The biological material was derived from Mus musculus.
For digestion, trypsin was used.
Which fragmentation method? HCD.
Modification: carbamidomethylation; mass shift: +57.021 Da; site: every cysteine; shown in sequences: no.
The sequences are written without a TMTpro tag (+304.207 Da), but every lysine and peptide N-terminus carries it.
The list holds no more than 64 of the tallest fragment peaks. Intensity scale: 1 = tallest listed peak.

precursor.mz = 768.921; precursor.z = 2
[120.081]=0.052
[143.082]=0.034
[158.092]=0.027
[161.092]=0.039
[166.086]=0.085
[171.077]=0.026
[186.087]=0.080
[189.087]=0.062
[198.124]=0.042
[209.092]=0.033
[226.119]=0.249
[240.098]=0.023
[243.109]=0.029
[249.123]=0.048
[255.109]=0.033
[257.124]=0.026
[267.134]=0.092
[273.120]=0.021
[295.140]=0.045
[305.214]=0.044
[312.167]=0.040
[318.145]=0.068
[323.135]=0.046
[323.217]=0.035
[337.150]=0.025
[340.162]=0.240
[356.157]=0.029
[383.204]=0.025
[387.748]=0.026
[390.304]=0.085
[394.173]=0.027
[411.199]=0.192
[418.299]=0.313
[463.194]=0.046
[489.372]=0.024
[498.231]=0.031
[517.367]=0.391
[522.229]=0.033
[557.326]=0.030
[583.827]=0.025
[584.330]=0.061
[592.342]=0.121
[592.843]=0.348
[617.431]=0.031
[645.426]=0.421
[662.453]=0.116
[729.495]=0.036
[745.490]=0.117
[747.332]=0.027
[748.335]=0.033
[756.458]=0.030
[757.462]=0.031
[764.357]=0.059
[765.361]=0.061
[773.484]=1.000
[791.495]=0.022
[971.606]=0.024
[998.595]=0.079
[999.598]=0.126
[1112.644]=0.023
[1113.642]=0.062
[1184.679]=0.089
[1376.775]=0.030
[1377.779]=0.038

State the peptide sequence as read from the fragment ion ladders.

At charge 2+, a precursor m/z of 768.921 gives a neutral mass of 1535.827 Da.

In the y series, reading runs from the C-terminus and begins at water plus a proton (19.018):
y1 166.086: +147.068 = F
y2 267.134: +101.048 = T
y(n) 764.357: +497.223 = a gap, not read here
Taking the last y ion from MH+ leaves 772.48 = a gap, not read here

Here is the b series, read from the N-terminus and starting from a proton (1.007):
b1 418.299: +417.292 = L/I with the terminal +304.21
b2 517.367: +99.068 = V
b3 645.426: +128.059 = Q
b4 773.484: +128.058 = Q
b6 998.595: +225.111 = maybe P + Q; order not shown
b7 1112.644: +114.049 = N

Across the two ladders, b 1112.644 to the complement of y 267.134: 158.06 = maybe A + S, or G + T; order not shown

Result: LVQQ[225.111 Da]N[158.06 Da]TF, incomplete where a mass is shown. I and L are not distinguished.

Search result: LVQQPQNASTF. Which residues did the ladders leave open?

PQ weighs 225.111, for the gap of 225.111.
AS weighs 158.069, for the gap of 158.06.
Whole peptide: calculated 1535.827 Da, measured 1535.827.

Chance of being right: 99%
Interpreted peaks: y1 (166.09), y2 (267.13), y7 (764.36), b1 (418.30), b2 (517.37), b3 (645.43), b4 (773.48), b6 (998.60), b7 (1112.64), y2-H2O (249.12), y7-NH3 (747.33), b4-NH3 (756.46), a1 (390.30), a2 (489.37), a3 (617.43), a4 (745.49), internal NA-CO (158.09), internal ST-CO (161.09), internal ST-H2O (171.08), internal NA (186.09), internal ST (189.09), internal QP-CO (198.12), internal QP (226.12), internal QN (243.11), internal NAS-H2O (255.11), internal QQ (257.12), internal NAS (273.12), internal PQN (340.16), internal PQNA (411.20), internal PQNAS (498.23), immonium F (120.08), tag ion (305.21)